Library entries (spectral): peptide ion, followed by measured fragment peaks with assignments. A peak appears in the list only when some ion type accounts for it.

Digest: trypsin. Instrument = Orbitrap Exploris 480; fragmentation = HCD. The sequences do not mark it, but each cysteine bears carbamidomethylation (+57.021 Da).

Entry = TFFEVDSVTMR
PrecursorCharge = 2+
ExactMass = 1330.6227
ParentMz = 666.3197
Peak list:
120.081[54.5] [imm(F)]
175.119[20.4] [y1]
221.128[100.0] [a2]
249.123[62.5] [b2]
593.307[18.7] [y5]
708.334[45.2] [y6]
807.401[59.2] [y7]
936.444[48.3] [y8]
1083.514[73.5] [y9]
END
Reliability: 0.99

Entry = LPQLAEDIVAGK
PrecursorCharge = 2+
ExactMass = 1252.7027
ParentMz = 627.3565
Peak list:
101.071[36.2] [imm(Q)]
102.055[13.4] [imm(E)]
129.102[54.0] [y1-H2O]
130.086[13.5] [y1-NH3]
147.113[33.9] [y1]
183.149[49.9] [a2]
201.087[13.0] [int. AE]
204.134[31.4] [y2]
211.144[29.1] [b2]
226.118[55.3] [int. PQ]
275.171[38.8] [y3]
339.202[39.9] [b3]
513.286[14.6] [y10-H2O++]
562.304[15.9] [y11-NH3++]
570.816[100.0] [y11++]
731.393[29.4] [y7]
785.413[11.5] [y8-NH3]
802.432[65.3] [y8]
880.484[12.2] [b8]
915.514[72.1] [y9]
1026.545[20.4] [y10-NH3]
1043.579[41.5] [y10]
END
Reliability: 0.99

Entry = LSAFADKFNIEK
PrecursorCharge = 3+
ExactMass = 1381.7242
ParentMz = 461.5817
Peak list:
102.055[16.5] [imm(E)]
120.081[100.0] [imm(F)]
129.102[47.9] [y1-H2O]
130.086[24.2] [y1-NH3]
131.081[23.4] [int. SA-CO]
147.113[52.9] [y1]
159.076[45.6] [int. SA]
173.128[98.3] [a2]
183.113[23.8] [b2-H2O]
187.071[25.2] [int. AD]
191.118[39.7] [int. AF-CO]
201.124[84.3] [b2]
219.113[25.7] [int. AF]
254.150[9.8] [b3-H2O]
258.144[19.1] [y2-H2O]
276.155[15.6] [y2]
306.146[15.5] [int. SAF]
482.758[11.9] [y8++]
556.289[28.6] [y9++]
591.811[19.1] [y10++]
635.326[31.8] [y11++]
650.354[22.5] [y5]
778.444[18.8] [y6]
893.474[28.2] [y7]
964.512[41.9] [y8]
END
Reliability: 0.99

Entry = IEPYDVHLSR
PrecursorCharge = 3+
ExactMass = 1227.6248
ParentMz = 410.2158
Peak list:
102.055[18.5] [imm(E)]
110.071[11.9] [imm(H)]
136.076[58.0] [imm(Y)]
175.119[22.4] [y1]
215.139[100.0] [a2]
243.134[48.9] [b2]
262.153[16.1] [y2]
375.236[25.7] [y3]
376.150[35.6] [int. PYD]
445.232[14.6] [y7++]
493.755[34.4] [y8++]
512.294[40.9] [y4]
611.361[33.0] [y5]
726.388[67.0] [y6]
889.450[50.6] [y7]
END
Reliability: 0.99